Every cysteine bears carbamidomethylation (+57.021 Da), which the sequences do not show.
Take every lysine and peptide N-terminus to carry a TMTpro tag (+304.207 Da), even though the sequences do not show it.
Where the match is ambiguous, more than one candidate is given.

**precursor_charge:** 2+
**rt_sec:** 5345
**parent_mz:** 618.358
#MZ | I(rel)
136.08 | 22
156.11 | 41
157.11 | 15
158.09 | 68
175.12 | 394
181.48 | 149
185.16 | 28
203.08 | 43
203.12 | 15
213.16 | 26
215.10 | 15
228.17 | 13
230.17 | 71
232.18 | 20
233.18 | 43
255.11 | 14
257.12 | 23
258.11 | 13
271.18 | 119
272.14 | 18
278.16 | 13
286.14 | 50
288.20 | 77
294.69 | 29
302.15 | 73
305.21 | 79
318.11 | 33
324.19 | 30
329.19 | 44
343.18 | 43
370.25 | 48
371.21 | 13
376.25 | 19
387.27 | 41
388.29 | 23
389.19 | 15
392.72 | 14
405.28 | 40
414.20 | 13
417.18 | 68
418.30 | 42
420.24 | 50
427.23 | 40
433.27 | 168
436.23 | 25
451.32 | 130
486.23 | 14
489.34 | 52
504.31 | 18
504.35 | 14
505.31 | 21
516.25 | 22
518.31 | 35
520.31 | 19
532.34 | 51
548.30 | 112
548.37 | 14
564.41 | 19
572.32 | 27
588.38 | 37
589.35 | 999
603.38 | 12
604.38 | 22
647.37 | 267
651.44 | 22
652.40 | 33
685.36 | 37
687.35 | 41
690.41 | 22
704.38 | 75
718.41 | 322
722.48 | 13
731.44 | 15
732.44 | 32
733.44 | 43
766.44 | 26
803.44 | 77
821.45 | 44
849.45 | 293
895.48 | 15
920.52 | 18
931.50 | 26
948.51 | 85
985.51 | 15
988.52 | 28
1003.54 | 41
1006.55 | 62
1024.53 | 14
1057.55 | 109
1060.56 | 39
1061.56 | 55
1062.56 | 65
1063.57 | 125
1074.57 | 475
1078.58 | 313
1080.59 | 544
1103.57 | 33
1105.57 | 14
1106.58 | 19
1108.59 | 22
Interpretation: QVDAMVLR [0.99]
Mods: only the fixed ones
Elemental formula: C47[13C]7H95N13[15N]2O15S
Monoisotopic mass: 1234.7028 Da
Intensity explained: 51%
Backbone bonds with an ion: 7 of 7
From protein: PNMA family member 8B (Pnma8b, G3X9N3)
Residues: 415-422
Order not shown by the fragments: none
What each peak is:
157.11 → y1-H2O
158.09 → y1-NH3
175.12 → y1
185.16 → VL-CO internal
203.08 → AM internal
213.16 → VL internal
215.10 → VD internal
271.18 → y2-NH3
286.14 → VDA internal
288.20 → y2
302.15 → AMV internal
305.21 → whole tag
318.11 → DAM internal
370.25 → y3-NH3
387.27 → y3
405.28 → a1
417.18 → VDAM internal
433.27 → b1
504.35 → a2
518.31 → y4
532.34 → b2
572.32 → y5-NH3
589.35 → y5
647.37 → b3
687.35 → y6-NH3
690.41 → a4
704.38 → y6
718.41 → b4
803.44 → y7
821.45 → a5
849.45 → b5
920.52 → a6
948.51 → b6
Probably mixed in: LAYNEEQIHK, charge 3, m/z 618.35; its peaks: y1 451.32, b2 489.34, y2 588.38, b3 652.40, b4 766.44, b5 895.48, b6 1024.53

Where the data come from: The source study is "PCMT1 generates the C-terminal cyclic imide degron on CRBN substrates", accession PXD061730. The study's record names Homo sapiens and Mus musculus. The sample: run type: fraction series; material: hippocampus; tmt channels: wild type and Crbn knockout mice (4 each); fraction: 7. Proteins were cut into peptides with trypsin. Spectra from Orbitrap Eclipse, fragmentation method HCD.